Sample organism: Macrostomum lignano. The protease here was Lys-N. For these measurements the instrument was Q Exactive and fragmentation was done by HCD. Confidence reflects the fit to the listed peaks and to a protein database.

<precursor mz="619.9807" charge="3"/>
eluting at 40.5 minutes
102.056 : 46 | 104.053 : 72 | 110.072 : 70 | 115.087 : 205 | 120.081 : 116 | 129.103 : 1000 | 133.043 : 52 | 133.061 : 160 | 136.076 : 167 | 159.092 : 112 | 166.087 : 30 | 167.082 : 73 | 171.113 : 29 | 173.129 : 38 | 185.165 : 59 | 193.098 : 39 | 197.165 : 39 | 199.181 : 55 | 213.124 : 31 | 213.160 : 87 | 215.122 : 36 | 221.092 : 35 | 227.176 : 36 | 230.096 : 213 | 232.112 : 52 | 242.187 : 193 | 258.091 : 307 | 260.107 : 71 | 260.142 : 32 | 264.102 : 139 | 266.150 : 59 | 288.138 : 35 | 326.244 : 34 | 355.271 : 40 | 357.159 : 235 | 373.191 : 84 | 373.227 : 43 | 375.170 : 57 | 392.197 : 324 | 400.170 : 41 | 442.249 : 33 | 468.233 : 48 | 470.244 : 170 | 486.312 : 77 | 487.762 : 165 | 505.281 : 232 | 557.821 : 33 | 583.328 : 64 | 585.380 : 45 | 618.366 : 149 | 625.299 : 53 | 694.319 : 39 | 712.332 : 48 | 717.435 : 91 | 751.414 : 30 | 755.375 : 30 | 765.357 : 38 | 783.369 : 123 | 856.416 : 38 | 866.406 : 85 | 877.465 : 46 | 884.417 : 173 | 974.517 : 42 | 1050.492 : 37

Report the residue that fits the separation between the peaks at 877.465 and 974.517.
The observed gap, 97.052, agrees with the residue mass of proline (P), 97.053.

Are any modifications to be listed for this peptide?
The answer is yes: carbamidomethylation on C10.

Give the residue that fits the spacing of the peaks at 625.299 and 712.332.
The spacing of 87.033 matches serine (S), whose residue mass is 87.032.

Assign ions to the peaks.
y1 +N 133.06, y2 +M 264.10, y3 +K 392.20, y4 +I 505.28, y5 +I 618.37, y6 +V 717.44, y7 +C(+57.02) 877.47, y8 +P 974.52, y8^2 487.76, b5 625.30, b6 +S 712.33, b7 +A 783.37, b8 +T 884.42, y3-17 375.17, y15-18^2 856.42, b6-18 694.32, b7-18 765.36, b8-18 866.41, a7 755.38, internal VII 326.24, internal IIK 355.27, internal PC(+57.02)V 357.16, internal C(+57.02)VI 373.19, internal IKM 373.23, internal PC(+57.02)VI 470.24, internal IIKM 486.31, internal PC(+57.02)VII 583.33, immonium E 102.06, immonium M 104.05, immonium F 120.08, immonium C(cam) 133.04, immonium Y 136.08

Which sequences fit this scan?
  KFGYESATPC(+57.02)VIIKMN (near certain)

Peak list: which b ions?
b5, b6, b7 and b8.

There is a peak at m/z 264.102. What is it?
You are looking at y2 at m/z 264.102, which corresponds to the last 2 residues (MN), charge 1+.

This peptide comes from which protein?
Sodium/potassium-transporting ATPase subunit beta (A0A1I8GX12), residues 174 to 189; the same sequence is also encoded elsewhere (other genes: 1).